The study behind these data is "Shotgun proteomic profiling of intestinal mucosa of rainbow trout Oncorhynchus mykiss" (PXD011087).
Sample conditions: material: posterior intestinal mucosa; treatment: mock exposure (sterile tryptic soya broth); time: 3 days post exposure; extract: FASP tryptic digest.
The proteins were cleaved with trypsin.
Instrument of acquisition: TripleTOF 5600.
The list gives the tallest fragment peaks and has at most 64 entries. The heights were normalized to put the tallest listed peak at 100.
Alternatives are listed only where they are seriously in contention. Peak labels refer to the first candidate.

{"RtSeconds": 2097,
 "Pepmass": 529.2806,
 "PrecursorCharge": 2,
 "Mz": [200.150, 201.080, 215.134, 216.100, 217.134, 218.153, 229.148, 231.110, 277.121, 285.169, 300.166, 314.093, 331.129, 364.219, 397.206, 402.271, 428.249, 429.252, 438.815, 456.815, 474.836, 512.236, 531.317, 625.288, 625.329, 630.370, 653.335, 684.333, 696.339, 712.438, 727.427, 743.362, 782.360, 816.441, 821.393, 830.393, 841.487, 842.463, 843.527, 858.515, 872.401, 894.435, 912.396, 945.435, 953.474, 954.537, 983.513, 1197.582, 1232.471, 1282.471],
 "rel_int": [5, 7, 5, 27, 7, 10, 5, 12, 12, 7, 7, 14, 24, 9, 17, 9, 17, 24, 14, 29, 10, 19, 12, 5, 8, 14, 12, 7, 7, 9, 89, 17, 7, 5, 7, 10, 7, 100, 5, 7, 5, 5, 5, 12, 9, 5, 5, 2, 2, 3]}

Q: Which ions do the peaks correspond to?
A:
- y2, 218.153
- y4, 402.271
- y5, 531.317
- y6, 630.370
- y7, 727.427
- y7²⁺, 364.219
- y8, 842.463
- b2, 216.100
- b3, 331.129
- b3-NH3, 314.093
- b9-NH3, 894.435
- int PVEA, 397.206

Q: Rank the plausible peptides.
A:
1) SQDPVEAIAK - very strong